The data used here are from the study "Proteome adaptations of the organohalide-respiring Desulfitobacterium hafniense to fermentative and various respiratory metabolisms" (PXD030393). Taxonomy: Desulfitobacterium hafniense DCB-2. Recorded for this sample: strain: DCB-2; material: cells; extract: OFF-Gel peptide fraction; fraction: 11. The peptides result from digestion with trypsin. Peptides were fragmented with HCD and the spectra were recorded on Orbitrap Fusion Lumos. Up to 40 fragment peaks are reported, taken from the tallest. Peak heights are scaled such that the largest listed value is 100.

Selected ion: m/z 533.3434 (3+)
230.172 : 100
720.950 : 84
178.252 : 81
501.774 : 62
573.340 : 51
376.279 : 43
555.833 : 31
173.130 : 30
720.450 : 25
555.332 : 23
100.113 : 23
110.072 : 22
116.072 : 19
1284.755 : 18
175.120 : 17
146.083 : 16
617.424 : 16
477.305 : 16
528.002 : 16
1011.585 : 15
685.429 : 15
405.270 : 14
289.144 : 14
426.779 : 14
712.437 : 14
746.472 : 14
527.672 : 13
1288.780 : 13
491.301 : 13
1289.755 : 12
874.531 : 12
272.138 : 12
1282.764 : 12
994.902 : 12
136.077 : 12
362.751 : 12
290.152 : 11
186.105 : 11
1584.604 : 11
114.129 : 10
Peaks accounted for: 376.279 [y(1)], 617.424 [y(3)], 746.472 [y(4)], 874.531 [y(5)], 1011.585 [y(6)], 362.751 [b(2)^2], 426.779 [b(3)^2], 491.301 [b(4)^2], 555.332 [b(5)^2], 527.672 [precursor-17^3], 110.072 [Imm-H], 230.172 [tag ion], 528.002 [precursor-17^3 isotope], 555.833 [b(5)^2 isotope]
First choice: (tmt)-K(tmt)HQEQLK(tmt)
Estimated probability: 0.99
PTMs: a TMT 6/10/11-plex tag on the N-terminus, a TMT 6/10/11-plex tag on K1 and a TMT 6/10/11-plex tag on K7 | Calculated monoisotopic mass: 1596.9920 Da | Mass error: +10.2 ppm | Bond coverage: 6 of 6 | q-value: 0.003 | From protein: Ferredoxin (Dhaf_4221, B8FUF8) | Residues: 211-217 | Species: Desulfitobacterium hafniense